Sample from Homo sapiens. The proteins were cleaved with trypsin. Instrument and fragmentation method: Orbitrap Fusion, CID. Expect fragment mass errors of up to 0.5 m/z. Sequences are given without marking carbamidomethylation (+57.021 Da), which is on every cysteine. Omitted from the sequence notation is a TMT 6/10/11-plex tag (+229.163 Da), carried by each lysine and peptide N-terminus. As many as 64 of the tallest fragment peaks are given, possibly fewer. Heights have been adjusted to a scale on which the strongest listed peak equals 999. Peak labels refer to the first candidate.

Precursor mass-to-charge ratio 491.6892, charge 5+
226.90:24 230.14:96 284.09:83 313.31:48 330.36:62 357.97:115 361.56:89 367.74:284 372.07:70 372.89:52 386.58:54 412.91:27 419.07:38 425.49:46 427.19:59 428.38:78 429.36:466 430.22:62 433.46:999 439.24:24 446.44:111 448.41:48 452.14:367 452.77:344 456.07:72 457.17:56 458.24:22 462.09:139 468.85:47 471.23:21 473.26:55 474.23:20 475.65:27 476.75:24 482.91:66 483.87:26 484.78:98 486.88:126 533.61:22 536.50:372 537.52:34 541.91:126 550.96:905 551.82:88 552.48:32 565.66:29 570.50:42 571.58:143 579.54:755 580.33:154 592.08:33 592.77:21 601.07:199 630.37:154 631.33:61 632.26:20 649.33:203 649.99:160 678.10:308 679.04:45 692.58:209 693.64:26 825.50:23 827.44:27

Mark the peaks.
mz,ion
429.36,y5++
433.46,y9+++
473.26,y2
474.23,y2 iso1
486.88,y6++
536.50,y7++
550.96,b6++
571.58,y11+++
579.54,b7++
601.07,y8++
630.37,b4
631.33,b4 iso1
649.33,y9++
678.10,y10++
692.58,b9++

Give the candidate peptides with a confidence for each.
1. VEGDLKGPEVDIRDPK (near certain)

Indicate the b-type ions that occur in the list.
b4, b6, b7 and b9.